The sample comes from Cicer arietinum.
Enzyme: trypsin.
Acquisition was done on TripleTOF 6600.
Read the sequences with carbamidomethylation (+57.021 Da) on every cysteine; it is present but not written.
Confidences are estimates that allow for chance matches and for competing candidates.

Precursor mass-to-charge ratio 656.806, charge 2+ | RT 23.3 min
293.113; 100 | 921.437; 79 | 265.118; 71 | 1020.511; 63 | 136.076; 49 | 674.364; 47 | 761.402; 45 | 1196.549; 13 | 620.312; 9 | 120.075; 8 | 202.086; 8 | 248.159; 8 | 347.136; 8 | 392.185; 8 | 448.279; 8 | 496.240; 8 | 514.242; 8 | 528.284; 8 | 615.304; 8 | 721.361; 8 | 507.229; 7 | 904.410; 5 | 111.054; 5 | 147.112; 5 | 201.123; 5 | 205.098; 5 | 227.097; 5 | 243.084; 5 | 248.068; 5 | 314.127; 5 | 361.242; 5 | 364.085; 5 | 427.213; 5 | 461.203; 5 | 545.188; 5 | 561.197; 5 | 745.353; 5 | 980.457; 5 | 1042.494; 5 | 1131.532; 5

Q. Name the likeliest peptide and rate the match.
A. YEVCSPESLTK - confident, 99%

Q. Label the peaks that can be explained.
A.
mz,ion
136.076,Imm-Y
147.112,y1
201.123,int(SL)
248.068,int(CS)
248.159,y2
265.118,a2
293.113,b2
347.136,int(VCS)
361.242,y3
392.185,b3
448.279,y4
674.364,y6
761.402,y7
904.410,y8-NH3
921.437,y8
1020.511,y9
1131.532,y10-H2O